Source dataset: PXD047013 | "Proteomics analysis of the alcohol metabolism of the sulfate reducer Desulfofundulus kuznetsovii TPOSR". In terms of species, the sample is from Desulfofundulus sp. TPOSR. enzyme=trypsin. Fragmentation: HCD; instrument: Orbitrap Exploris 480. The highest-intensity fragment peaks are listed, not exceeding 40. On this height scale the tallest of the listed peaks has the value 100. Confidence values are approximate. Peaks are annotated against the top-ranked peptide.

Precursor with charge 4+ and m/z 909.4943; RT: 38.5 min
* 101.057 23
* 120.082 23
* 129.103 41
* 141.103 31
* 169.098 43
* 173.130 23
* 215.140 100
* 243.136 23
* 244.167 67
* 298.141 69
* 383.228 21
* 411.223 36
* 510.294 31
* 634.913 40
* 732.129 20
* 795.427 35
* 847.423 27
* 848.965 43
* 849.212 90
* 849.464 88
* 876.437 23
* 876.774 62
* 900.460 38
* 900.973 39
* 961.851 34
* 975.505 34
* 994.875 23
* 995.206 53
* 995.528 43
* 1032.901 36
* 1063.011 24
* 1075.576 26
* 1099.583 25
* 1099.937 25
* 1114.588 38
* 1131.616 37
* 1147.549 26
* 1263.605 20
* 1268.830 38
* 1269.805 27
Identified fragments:
mz,ion
244.167,y2
1268.830,y12
634.913,y12²⁺
961.851,y25³⁺
994.875,y26³⁺
1075.576,y28³⁺
1131.616,y30³⁺
848.965,y30⁴⁺
243.136,b2
411.223,b4
129.103,y1-H2O
215.140,a2
383.228,a4
298.141,int. PAE
510.294,int. PAEIV
120.082,Imm-F
849.212,y30⁴⁺+i
849.464,y30⁴⁺+2i
995.206,y26³⁺+i
Likeliest peptide: EIPAEIVYEDEHVMAFKDIHPAAPVHLLLIPK - 0.60